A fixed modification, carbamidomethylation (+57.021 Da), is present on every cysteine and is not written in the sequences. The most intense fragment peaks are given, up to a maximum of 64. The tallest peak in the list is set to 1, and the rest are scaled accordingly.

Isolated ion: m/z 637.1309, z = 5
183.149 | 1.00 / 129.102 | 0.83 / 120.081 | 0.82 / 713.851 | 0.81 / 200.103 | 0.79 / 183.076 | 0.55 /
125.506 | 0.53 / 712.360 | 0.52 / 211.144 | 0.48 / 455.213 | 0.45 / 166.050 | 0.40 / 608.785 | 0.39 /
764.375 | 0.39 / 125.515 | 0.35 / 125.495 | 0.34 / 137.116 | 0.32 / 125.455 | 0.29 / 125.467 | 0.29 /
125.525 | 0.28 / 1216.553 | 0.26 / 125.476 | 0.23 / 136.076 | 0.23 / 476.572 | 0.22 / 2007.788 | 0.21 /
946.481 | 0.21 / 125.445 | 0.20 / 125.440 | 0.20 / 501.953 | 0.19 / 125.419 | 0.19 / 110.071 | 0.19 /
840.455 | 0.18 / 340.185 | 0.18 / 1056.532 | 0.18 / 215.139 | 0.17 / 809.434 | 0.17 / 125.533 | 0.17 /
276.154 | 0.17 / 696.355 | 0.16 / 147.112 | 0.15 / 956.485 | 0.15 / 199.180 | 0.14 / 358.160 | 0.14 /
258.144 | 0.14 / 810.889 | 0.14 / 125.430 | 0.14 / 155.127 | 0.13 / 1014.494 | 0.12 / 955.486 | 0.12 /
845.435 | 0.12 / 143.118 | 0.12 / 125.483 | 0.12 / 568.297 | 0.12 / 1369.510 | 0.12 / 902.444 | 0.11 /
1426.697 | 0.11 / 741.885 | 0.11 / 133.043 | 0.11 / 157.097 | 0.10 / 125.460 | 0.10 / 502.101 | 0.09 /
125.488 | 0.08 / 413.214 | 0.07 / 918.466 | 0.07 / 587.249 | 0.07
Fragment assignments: 147.112 = y1, 276.154 = y2, 413.214 = y3, 712.360 = y6, 840.455 = y7, 955.486 = y8, 1056.532 = y9, 1216.553 = y10, 608.785 = y10 2+, 1426.697 = y12, 713.851 = y12 2+, 764.375 = y13 2+, 200.103 = b2, 129.102 = y1-H2O, 258.144 = y2-H2O, 1014.494 = y17-NH3 2+, 183.076 = b2-NH3, 340.185 = int(PLE), 358.160 = int(LED), 455.213 = int(PLED), 568.297 = int(PLEDL), 587.249 = int(PICTD), 110.071 = imm. H, 120.081 = imm. F, 133.043 = imm. C(cam), 956.485 = y8 iso1
Ranked matches:
  AQPLEDLAGLKELFQTPICTDKPTTHEK selected as M+1 (confidence 0.90)
Modified residues: only the fixed ones
Cleavages seen: 11 of 27
Protein's organism: Homo sapiens
Stretches of unproven order: A1-Q2, P3-Q15, P17-I18, P23-T25

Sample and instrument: Sample: Homo sapiens. Conditions of this sample: material: Burkitt lymphoma cells; extract: whole proteome; method: Q Exactive LC-MS/MS. The proteins had been digested by trypsin. For these spectra the fragmentation method was HCD.